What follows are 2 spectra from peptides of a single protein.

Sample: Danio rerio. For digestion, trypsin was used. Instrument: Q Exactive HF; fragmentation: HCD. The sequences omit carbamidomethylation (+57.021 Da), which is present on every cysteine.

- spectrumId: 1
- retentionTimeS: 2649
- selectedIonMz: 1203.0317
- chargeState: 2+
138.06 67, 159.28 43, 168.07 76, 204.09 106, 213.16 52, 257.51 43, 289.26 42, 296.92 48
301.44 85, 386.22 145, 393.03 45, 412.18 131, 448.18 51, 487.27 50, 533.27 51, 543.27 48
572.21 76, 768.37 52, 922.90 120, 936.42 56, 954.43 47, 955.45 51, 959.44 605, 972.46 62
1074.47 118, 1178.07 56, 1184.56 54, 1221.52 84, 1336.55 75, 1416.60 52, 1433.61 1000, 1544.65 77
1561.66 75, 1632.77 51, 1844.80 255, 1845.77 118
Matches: {"VLSTCPDAQPDFDPCSQTPNR": "99%"}
Labelled peaks: b2 213.16; y3 386.22; int PDAQ 412.18; y4 487.27; b5-H2O 543.27; y16(2+) 922.90; b9-H2O 954.43; y8 959.44; b9 972.46; y9 1074.47; y10 1221.52; y11 1336.55; y12-NH3 1416.60; y12 1433.61; y13-NH3 1544.65; y13 1561.66; y16 1844.80

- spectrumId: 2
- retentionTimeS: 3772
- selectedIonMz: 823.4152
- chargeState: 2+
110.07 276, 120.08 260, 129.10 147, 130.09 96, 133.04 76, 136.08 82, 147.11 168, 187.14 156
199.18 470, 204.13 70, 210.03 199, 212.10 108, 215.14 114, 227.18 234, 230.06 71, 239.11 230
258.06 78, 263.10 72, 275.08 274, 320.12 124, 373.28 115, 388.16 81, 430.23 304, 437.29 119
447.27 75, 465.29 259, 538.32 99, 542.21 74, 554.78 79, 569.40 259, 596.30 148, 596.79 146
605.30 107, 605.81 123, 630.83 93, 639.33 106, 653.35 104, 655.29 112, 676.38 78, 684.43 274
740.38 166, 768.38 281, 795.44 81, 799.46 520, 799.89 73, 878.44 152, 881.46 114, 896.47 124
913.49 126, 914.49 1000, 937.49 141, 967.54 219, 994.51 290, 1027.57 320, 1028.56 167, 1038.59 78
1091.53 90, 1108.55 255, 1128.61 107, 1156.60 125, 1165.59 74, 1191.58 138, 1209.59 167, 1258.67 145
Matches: {"CNIGYAPILDVPEGK": "99%"}
Labelled peaks: y1-H2O 129.10; y1-NH3 130.09; a1 133.04; imm Y 136.08; y1 147.11; y2 204.13; b2-NH3 258.06; b2 275.08; b3 388.16; y4 430.23; y7-NH3 740.38; y9 967.54; y10 1038.59; y12 1258.67

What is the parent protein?
Mucin-5B (muc2.1, A0AC58IXE6).